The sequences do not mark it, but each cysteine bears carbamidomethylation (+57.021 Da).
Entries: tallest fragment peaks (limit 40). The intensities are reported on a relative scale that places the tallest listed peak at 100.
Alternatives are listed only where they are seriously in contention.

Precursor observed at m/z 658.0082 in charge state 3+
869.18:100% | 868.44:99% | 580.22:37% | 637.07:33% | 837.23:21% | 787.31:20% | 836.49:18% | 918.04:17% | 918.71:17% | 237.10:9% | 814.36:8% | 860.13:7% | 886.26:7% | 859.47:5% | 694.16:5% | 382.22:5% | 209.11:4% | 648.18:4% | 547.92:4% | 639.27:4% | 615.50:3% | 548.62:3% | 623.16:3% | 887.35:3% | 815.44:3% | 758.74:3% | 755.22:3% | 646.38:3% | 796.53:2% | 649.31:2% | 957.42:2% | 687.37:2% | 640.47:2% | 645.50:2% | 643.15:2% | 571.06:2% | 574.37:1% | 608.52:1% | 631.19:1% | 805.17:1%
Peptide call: HVYGELDLQIQRRPTM[Oxidation] [confident, 99%]
PTMs: oxidation on M16 | Chemical formula: C85H138N26O26S | Theoretical neutral mass: 1970.9996 Da | Explained intensity: 53% | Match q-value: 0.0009 | Order taken from the database: Y3-G4, L8-M16
Fragment annotation:
mz,ion
580.22,y9^2
637.07,y10^2
694.16,y11^2
758.74,y12^2
868.44,y14^2
918.04,y15^2
237.10,b2
814.36,b7
859.47,y14-18^2
382.22,b3-18
209.11,a2
787.31,y13^2 or y6-17
815.44,b7+i

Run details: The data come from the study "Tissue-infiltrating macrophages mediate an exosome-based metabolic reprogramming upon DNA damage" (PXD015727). Organism of origin: Mus musculus. Sample details: run type: fraction series; material: bone marrow-derived macrophage conditioned medium; medium: serum-free medium; time: 24 hours culture; extract: SDS-PAGE gel slices, in-gel trypsin digest. For digestion, trypsin was used. The mass spectrometer used for acquisition was LTQ Orbitrap. Fragments were measured at unit resolution, so match them within 0.5 m/z.